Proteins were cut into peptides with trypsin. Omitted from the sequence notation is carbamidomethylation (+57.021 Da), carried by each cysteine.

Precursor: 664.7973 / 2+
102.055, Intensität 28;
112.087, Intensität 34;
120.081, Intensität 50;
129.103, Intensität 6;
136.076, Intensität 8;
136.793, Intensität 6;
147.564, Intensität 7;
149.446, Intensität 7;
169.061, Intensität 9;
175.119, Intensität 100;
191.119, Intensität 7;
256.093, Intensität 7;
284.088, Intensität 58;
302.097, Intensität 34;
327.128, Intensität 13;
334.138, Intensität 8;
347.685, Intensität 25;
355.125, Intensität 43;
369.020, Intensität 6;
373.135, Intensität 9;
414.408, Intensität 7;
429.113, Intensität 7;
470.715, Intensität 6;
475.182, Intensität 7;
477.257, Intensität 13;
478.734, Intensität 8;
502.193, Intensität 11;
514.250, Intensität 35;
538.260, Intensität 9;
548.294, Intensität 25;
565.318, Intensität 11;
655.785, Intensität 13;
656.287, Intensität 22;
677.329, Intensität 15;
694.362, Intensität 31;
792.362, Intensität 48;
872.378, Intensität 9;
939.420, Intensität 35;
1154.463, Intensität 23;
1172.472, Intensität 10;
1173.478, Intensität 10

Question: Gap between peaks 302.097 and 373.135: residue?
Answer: Measured gap 71.038 versus residue mass 71.037: a match to alanine (A).

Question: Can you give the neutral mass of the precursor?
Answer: Evaluating 2 × (m/z − 1.00728) gives 1327.580 Da.

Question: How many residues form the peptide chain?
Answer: It has 11 residues.

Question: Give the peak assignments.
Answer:
* 175.119 = y1
* 284.088 = b3-H2O
* 120.081 = Imm-F
* 792.362 = y6-NH3
* 355.125 = b4-H2O
* 939.420 = y7-NH3
* 514.250 = y8++
* 302.097 = b3
* 112.087 = Imm-R-NH3
* 694.362 = y5
* 102.055 = a1
* 347.685 = y5++
* 548.294 = y4-NH3
* 1154.463 = b10
* 656.287 = precursor-NH3++
* 677.329 = y5-NH3
* 477.257 = y3-NH3
* 655.785 = precursor-H2O++
* 565.318 = y4
* 502.193 = b5-H2O
* 169.061 = b2-H2O
* 373.135 = b4
* 136.076 = Imm-Y
* 478.734 = y7++
* 334.138 = int DAF

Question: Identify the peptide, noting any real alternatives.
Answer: EGDAFDEAYRR - high, 98%

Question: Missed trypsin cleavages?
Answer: Number missed: 1, directly after R10.